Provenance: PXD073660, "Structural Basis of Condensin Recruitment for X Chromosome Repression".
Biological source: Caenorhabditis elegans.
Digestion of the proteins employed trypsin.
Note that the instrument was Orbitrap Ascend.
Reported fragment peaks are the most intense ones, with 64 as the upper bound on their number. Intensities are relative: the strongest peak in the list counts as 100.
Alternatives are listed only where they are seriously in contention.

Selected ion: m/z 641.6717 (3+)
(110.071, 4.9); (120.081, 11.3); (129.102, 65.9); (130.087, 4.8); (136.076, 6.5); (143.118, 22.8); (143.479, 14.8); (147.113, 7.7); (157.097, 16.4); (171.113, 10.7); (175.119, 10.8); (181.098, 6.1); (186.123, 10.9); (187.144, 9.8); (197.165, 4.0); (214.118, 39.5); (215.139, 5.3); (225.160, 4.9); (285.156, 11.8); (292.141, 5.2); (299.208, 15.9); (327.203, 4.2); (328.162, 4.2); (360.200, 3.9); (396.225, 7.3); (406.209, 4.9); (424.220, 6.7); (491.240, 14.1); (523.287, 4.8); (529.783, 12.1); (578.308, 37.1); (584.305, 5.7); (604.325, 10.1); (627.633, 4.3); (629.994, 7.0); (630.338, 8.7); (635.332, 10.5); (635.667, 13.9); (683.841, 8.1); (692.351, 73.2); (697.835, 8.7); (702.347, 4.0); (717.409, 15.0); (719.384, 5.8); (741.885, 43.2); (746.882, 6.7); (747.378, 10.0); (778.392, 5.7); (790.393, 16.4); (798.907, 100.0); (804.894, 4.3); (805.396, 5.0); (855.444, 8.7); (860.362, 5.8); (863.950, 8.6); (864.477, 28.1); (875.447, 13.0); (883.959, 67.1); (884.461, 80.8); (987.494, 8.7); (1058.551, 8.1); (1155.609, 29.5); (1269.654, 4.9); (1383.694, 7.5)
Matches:
- GVGLNVNNPH[Carbamidomethyl]FLIMQGR: strong
Mods: carbamidomethylation on H10; Calculated monoisotopic mass: 1921.9945 Da; Explained intensity: 83%; Bonds covered: 14 of 16; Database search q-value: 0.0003; Taxon: Caenorhabditis elegans; Neutral mass: 1921.993 Da; Order taken from the database: G1-V2, Q15-G16
Assigned peaks:
* 798.907 = y13++
* 884.461 = y15++ isotope
* 692.351 = y11++
* 883.959 = y15++
* 129.102 = a2
* 741.885 = y12++
* 214.118 = b3
* 578.308 = y9++
* 1155.609 = y9
* 864.477 = y7
* 143.118 = int GL-CO
* 157.097 = b2
* 790.393 = y13-NH3++
* 299.208 = a4
* 717.409 = y6
* 491.240 = y4
* 635.667 = parent-H2O+++
* 875.447 = y15-NH3++
* 529.783 = y8++
* 285.156 = int GLN
* 120.081 = immonium F
* 186.123 = a3
* 175.119 = y1
* 171.113 = int GL
* 635.332 = y10++
* 604.325 = y5
* 855.444 = y14++
* 683.841 = y11-NH3++
* 1058.551 = y8
* 1383.694 = y11
* 424.220 = b5-NH3
* 292.141 = int PH[Carbamidomethyl]
* 1269.654 = y10
* 110.071 = immonium H
* 523.287 = b6-NH3
* 328.162 = int NVN
* 327.203 = b4
* 360.200 = y3